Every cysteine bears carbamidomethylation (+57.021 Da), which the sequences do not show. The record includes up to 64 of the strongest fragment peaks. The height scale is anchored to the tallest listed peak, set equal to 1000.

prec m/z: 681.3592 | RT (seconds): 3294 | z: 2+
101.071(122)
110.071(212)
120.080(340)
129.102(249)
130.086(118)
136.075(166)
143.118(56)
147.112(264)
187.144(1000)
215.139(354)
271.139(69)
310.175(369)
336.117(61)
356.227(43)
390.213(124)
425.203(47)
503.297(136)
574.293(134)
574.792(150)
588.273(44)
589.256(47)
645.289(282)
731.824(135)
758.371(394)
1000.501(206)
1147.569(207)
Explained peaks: [(147.112, "y1"), (310.175, "y2"), (425.203, "y3"), (588.273, "y4"), (645.289, "y5"), (758.371, "y6"), (1000.501, "y7"), (1147.569, "y8"), (574.293, "y8^2"), (215.139, "b2"), (129.102, "y1-H2O"), (130.086, "y1-NH3"), (187.144, "a2"), (336.117, "int(GYD)"), (356.227, "int(K[GG]I)"), (390.213, "int(FK[GG])"), (503.297, "int(LFK[GG])"), (120.080, "immonium F"), (136.075, "immonium Y"), (574.792, "y8^2 isotope")]
Best candidate: TLFK[GG]IGYDYK (prob. 0.99)
Modifications: a diglycine remnant of ubiquitin on K4
Molecular formula: C65H96N14O18
Monoisotopic mass: 1360.7027 Da
Mass error: +0.8 ppm
Backbone bonds with an ion: 8 of 9
Protein: Long-chain-fatty-acid--CoA ligase 4 (Acsl4, Q9QUJ7)
Protein's organism: Mus musculus
Observed mass: 1360.704 Da
Order not fixed by the main ion series: T1-L2

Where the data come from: The sample under study is from Mus musculus. Experimental condition: material: macrophages; treatment: interleukin-4; extract: K-ε-GG ubiquitin remnant peptide enrichment. The peptides come from proteins digested with trypsin. Measured on Q Exactive (HCD).